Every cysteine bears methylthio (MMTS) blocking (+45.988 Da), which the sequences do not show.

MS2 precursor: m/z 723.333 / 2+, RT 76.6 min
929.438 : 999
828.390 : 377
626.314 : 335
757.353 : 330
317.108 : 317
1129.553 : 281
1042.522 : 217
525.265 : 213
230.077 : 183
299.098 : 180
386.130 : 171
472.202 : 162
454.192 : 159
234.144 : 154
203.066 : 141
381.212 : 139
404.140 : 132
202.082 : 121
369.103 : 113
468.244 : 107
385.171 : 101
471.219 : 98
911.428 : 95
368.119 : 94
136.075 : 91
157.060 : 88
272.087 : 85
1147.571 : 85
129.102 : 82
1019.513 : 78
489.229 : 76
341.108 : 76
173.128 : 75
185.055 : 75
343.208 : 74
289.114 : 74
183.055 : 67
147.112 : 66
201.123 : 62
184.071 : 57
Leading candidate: SNN[Deamidated]SITAMTGSFSK - likely / SN[Deamidated]NSITAMTGSFSK - unlikely
The peaks do not settle the modification site.
Observed mass: 1444.651 Da
Peak assignments (top candidate): 147.11 [y1], 234.14 [y2], 381.21 [y3], 468.24 [y4], 525.27 [y5], 626.31 [y6], 757.35 [y7], 828.39 [y8], 929.44 [y9], 1042.52 [y10], 1129.55 [y11], 202.08 [b2], 317.11 [b3], 404.14 [b4], 129.10 [y1-H2O], 911.43 [y9-H2O], 184.07 [b2-H2O], 185.06 [b2-NH3], 299.10 [b3-H2O], 386.13 [b4-H2O], 289.11 [a3], 173.13 [internal SI-CO], 201.12 [internal SI], 203.07 [internal N[Deamidated]S], 230.08 [internal NN[Deamidated]]

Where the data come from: Organism(s): Marchantia polymorpha. The protease here was trypsin. Acquired on Orbitrap Exploris 480 with HCD.